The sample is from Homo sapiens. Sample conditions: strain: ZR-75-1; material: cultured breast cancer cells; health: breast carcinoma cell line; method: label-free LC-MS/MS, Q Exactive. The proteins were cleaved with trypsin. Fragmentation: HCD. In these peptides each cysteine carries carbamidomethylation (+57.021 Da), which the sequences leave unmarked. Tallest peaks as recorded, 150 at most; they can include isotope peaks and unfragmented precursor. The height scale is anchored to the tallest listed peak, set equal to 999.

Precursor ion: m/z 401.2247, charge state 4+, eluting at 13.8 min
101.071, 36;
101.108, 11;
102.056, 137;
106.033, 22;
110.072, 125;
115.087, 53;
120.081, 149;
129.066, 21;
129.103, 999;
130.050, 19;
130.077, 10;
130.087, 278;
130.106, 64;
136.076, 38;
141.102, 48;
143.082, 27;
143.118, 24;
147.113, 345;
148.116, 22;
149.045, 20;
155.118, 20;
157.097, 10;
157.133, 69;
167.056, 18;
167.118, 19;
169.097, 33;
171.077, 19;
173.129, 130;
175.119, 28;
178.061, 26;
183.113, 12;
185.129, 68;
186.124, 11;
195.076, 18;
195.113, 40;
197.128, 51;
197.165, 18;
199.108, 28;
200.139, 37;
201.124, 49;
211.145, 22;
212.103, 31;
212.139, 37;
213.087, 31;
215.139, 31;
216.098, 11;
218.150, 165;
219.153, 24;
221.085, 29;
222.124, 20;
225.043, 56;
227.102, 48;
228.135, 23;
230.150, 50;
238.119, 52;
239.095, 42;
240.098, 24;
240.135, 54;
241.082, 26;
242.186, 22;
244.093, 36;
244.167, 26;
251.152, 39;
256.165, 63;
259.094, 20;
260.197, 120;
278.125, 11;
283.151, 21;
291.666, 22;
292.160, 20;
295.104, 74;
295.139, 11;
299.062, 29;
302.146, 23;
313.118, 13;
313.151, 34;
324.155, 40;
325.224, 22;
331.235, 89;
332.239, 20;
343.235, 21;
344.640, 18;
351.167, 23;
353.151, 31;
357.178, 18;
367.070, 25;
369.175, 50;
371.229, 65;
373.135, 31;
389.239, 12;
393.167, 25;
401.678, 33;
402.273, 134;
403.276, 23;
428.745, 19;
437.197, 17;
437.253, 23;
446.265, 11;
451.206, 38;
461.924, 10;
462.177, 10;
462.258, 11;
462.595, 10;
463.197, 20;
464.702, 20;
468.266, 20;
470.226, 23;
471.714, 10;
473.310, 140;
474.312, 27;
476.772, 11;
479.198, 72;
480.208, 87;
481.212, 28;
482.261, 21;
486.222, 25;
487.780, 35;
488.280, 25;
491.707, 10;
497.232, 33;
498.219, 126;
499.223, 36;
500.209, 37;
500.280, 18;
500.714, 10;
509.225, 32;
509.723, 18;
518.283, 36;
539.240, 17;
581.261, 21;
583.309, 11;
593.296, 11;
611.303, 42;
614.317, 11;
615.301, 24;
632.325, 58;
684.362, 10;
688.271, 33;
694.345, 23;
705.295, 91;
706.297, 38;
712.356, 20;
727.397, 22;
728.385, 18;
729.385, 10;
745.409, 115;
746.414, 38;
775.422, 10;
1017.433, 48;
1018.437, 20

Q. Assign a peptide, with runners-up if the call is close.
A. {"QEKEITKLNEELK": "very high"}

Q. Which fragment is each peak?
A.
y1: 147.11
y2: 260.20
y3: 389.24
y4: 518.28
y5: 632.33
y6: 745.41
y7++: 437.25
y8++: 487.78
b12++: 728.39
y1-H2O: 129.10
y1-NH3: 130.09
y2-H2O: 242.19
y3-H2O: 371.23
y5-H2O: 614.32
y5-NH3: 615.30
y6-H2O: 727.40
y7-NH3++: 428.75
b2-NH3: 241.08
b3-NH3: 369.18
b4-H2O: 497.23
b4-NH3: 498.22
b5-NH3: 611.30
b6-NH3: 712.36
a1: 101.07
int. ITK-H2O: 325.22
int. ITK: 343.24
int. LNE: 357.18
int. NEE: 373.14
int. LNEE: 486.22
K immonium: 101.11
E immonium: 102.06
y1 isotope: 148.12
y8++ isotope: 488.28
b4-NH3 isotope: 499.22
y6 isotope: 746.41

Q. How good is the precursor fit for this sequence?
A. Calc. m/z 401.2241, error +1.6 ppm.

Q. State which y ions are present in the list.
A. y1, y2, y3, y4, y5, y6, y7 and y8.

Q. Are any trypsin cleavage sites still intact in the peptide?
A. It contains 2, located after K3 and K7.